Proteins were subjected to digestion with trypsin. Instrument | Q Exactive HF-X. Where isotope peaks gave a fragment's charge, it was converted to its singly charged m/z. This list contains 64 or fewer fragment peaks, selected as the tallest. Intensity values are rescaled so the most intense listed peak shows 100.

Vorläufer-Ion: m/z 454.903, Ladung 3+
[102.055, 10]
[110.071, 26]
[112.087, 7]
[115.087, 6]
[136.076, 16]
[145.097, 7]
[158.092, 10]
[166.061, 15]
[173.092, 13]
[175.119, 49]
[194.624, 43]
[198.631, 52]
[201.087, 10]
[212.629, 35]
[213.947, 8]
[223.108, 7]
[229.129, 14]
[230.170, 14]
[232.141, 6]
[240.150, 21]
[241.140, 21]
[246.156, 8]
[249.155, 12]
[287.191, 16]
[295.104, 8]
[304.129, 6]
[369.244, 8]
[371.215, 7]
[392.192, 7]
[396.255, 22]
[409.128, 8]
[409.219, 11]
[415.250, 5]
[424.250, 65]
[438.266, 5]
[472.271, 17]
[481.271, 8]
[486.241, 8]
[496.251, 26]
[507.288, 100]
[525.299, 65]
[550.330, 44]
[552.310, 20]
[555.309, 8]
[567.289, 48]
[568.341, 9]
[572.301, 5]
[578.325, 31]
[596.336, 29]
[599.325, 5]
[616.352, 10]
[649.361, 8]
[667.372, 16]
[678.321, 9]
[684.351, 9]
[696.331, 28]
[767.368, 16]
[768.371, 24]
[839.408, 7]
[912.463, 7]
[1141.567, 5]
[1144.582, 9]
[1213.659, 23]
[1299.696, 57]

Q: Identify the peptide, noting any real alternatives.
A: {"[+229.1629]-GHTAAEASYAR": "99%"}

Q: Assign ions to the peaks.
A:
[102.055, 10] immonium E
[110.071, 26] immonium H
[112.087, 7] immonium R-17
[115.087, 6] none
[136.076, 16] immonium Y
[145.097, 7] internal-TA-28
[158.092, 10] y1-17
[166.061, 15] none
[173.092, 13] internal-TA
[175.119, 49] y1
[194.624, 43] none
[198.631, 52] none
[201.087, 10] internal-AE
[212.629, 35] b2^2
[213.947, 8] none
[223.108, 7] none
[229.129, 14] y2-17
[230.170, 14] cleaved tag
[232.141, 6] none
[240.150, 21] none
[241.140, 21] none
[246.156, 8] y2
[249.155, 12] none
[287.191, 16] b1
[295.104, 8] none
[304.129, 6] none
[369.244, 8] none
[371.215, 7] none
[392.192, 7] y3-17
[396.255, 22] a2
[409.128, 8] none
[409.219, 11] y3
[415.250, 5] none
[424.250, 65] b2
[438.266, 5] none
[472.271, 17] none
[481.271, 8] none
[486.241, 8] none
[496.251, 26] y4
[507.288, 100] b3-18
[525.299, 65] b3
[550.330, 44] none
[552.310, 20] none
[555.309, 8] none
[567.289, 48] y5
[568.341, 9] a4
[572.301, 5] none
[578.325, 31] b4-18
[596.336, 29] b4
[599.325, 5] none
[616.352, 10] none
[649.361, 8] b5-18
[667.372, 16] b5
[678.321, 9] y6-18
[684.351, 9] none
[696.331, 28] y6
[767.368, 16] y7
[768.371, 24] none
[839.408, 7] none
[912.463, 7] none
[1141.567, 5] none
[1144.582, 9] none
[1213.659, 23] none
[1299.696, 57] none

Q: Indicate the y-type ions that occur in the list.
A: y1, y2, y3, y4, y5, y6 and y7.

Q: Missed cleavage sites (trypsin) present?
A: It has none.

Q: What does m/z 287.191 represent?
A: The peak at m/z 287.191 belongs to b1, i.e. the first residue (G), charge 1+.